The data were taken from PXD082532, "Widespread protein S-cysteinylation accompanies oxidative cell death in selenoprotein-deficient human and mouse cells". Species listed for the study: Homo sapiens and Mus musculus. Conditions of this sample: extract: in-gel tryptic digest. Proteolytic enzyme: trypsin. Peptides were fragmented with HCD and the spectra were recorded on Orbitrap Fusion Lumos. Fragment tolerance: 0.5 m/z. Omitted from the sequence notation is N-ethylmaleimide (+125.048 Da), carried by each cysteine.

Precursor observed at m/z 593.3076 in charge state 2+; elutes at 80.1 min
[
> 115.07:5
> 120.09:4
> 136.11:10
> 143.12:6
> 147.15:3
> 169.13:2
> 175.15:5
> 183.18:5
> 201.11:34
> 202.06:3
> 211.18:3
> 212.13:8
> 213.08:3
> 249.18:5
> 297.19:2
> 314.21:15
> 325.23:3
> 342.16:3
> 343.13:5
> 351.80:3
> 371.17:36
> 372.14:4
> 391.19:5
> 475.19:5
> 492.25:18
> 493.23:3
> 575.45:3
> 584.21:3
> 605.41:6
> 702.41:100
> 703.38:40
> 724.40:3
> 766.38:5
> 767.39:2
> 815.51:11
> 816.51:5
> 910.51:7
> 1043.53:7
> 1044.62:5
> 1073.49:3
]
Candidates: {"AACLPLPGYR": "confident, 99%"}
Modifications: only the fixed ones; Molecular formula: C54H84N14O14S; Theoretical neutral mass: 1184.6012 Da; Error: -0.5 ppm; Explained intensity: 69%; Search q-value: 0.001; Neutral mass: 1184.601 Da; Stretches of unproven order: P7-Y9
Assigned peaks:
- y1, 175.15
- y4, 492.25
- y5, 605.41
- y6, 702.41
- y6^2, 351.80
- y7, 815.51
- y8, 1043.53
- b2, 143.12
- b3, 371.17
- y4-NH3, 475.19
- a2, 115.07
- a3, 343.13
- imm. Y, 136.11
- b3 iso1, 372.14
- y4 iso1, 493.23
- y6 iso1, 703.38
- y7 iso1, 816.51
- y8 iso1, 1044.62